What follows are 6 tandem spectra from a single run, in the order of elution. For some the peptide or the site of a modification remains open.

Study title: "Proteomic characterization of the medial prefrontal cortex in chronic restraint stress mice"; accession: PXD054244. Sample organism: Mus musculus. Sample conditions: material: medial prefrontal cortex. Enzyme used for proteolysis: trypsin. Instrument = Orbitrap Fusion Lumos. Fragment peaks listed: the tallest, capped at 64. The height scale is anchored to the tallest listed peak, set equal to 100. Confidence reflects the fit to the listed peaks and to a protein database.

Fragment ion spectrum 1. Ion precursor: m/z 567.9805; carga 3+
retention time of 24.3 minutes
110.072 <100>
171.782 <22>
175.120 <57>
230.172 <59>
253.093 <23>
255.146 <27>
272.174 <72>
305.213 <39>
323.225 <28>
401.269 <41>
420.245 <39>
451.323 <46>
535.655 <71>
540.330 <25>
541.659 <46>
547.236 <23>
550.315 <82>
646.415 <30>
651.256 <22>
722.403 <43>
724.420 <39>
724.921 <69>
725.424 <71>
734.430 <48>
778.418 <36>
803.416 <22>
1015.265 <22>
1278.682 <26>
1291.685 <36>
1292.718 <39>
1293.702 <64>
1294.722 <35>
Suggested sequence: no peptide assigned

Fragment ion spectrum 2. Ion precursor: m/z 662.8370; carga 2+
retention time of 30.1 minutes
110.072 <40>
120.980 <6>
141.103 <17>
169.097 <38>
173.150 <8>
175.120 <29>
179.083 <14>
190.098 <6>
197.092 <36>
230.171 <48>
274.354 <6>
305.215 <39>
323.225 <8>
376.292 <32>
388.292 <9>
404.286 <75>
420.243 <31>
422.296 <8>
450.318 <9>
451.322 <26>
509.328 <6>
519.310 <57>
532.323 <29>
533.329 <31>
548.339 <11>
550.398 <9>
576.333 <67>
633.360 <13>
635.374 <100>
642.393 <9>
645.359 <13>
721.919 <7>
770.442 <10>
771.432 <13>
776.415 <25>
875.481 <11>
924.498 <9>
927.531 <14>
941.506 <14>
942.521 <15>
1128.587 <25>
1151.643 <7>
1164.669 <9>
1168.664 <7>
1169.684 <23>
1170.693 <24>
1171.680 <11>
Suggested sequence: not identified

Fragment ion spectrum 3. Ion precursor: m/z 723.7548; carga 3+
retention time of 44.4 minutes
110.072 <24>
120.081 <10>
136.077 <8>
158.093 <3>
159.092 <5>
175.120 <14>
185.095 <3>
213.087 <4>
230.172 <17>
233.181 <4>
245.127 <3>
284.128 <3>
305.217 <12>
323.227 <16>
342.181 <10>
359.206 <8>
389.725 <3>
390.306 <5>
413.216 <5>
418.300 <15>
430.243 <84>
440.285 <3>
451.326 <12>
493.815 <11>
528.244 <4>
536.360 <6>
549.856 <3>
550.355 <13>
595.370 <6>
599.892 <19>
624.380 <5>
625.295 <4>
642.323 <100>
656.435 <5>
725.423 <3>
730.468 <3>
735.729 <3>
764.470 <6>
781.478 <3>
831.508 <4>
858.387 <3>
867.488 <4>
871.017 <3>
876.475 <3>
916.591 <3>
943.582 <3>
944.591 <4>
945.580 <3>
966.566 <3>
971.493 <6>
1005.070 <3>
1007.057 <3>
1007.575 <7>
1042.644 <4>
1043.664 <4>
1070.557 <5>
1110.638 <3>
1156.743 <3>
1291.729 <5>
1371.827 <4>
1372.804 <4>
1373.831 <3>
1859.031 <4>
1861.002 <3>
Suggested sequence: no reliable match

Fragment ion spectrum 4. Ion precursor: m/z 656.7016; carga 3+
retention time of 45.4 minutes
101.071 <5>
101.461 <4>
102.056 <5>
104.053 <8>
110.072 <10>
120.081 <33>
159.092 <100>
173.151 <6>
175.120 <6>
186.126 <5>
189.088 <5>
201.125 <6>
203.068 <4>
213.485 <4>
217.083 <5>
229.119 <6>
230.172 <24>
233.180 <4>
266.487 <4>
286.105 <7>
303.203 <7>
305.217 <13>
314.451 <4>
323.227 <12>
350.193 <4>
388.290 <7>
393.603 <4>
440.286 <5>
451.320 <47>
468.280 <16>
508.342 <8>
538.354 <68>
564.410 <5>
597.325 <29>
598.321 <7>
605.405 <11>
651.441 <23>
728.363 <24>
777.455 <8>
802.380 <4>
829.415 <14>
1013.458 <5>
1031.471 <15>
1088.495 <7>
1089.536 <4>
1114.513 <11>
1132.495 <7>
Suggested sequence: unknown

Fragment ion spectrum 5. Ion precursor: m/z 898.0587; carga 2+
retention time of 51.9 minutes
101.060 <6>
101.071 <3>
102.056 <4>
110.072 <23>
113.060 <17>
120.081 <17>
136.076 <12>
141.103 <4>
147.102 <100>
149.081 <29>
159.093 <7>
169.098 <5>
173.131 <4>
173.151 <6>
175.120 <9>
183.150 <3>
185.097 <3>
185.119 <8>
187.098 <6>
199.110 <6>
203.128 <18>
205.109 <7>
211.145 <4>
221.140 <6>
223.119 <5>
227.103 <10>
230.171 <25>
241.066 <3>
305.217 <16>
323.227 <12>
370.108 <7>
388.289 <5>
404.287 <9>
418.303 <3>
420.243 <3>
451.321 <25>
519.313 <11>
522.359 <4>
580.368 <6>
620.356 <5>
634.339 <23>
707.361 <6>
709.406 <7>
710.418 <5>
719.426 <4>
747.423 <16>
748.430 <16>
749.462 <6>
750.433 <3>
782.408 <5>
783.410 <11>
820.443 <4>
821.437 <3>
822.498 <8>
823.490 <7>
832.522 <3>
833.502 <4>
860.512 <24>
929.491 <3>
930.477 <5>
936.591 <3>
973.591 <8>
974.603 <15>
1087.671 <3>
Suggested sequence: none found

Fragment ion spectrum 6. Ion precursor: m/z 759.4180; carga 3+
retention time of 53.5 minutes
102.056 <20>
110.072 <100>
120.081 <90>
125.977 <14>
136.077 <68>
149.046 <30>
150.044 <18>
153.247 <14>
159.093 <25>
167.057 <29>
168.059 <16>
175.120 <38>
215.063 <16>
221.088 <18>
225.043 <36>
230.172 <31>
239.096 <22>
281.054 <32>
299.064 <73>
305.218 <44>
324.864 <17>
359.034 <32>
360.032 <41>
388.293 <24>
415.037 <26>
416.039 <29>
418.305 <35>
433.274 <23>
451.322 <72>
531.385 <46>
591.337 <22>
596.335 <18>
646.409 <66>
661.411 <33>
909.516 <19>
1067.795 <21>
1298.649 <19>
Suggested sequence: none found